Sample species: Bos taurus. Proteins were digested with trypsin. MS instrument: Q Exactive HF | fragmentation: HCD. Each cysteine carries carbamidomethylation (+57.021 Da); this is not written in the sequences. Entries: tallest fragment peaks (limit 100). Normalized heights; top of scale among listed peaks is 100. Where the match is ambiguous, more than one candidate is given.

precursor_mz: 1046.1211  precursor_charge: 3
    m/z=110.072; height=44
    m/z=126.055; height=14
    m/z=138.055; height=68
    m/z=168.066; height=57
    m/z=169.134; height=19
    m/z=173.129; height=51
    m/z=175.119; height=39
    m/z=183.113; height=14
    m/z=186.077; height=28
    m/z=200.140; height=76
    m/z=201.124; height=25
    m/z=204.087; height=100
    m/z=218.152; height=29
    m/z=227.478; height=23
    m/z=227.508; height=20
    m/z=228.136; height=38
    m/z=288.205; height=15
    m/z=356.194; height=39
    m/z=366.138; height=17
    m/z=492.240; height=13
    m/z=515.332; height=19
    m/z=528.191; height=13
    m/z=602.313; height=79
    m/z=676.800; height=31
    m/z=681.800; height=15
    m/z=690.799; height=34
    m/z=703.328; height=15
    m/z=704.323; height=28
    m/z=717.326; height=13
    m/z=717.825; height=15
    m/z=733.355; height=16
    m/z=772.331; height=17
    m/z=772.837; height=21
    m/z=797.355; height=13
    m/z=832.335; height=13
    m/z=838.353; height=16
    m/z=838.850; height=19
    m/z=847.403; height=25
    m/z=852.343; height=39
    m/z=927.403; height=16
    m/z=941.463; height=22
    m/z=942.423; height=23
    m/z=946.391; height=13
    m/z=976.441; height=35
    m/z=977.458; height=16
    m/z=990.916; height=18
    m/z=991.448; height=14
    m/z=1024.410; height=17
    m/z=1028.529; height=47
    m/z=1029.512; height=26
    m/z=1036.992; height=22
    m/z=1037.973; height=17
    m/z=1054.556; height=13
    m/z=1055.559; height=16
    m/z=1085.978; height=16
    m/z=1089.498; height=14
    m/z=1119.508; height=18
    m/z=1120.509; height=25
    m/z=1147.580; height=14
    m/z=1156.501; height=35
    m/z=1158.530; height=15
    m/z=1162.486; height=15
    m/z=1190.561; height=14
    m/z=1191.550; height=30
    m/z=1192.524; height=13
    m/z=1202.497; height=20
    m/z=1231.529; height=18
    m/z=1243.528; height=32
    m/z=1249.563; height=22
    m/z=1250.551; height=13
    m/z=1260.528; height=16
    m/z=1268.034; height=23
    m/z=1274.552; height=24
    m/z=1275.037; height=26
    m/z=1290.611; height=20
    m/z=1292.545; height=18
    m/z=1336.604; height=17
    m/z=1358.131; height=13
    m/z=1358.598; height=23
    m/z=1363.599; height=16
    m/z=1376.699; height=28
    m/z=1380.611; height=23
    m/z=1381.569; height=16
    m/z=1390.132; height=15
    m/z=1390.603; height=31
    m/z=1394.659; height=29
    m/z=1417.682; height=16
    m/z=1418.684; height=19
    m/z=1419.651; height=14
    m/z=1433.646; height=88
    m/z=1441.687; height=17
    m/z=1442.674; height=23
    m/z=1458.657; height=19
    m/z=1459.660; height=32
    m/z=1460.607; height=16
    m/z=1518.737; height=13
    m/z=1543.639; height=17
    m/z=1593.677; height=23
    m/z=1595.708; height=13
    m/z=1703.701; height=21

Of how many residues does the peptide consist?
27 residues.

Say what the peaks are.
218.152 y2, 602.313 y6, 733.355 y7, 847.403 y8, 976.441 y9, 1249.563 y11, 1336.604 y12, 1433.646 y13, 717.326 y13(2+), 1593.677 y14, 797.355 y14(2+), 990.916 y17(2+), 1162.486 y20(2+), 1274.552 y22(2+), 201.124 b2, 1156.501 b10, 1243.528 b11, 1380.611 b12, 690.799 b12(2+), 1543.639 b13, 772.331 b13(2+), 1703.701 b14, 852.343 b14(2+), 1024.410 b17(2+), 1202.497 b20(2+), 200.140 y2-H2O, 1231.529 y11-H2O, 183.113 b2-H2O, 681.800 b12-H2O(2+), 173.129 a2, 110.072 immonium H, 717.825 y13(2+) isotope, 772.837 b13(2+) isotope

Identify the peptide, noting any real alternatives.
SLECVSHEVDSHYCPSCLENMPSAEAK (high, 90%)

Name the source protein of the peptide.
Dynactin subunit 4 (DCTN4, E1BBI8), residues 38 to 64.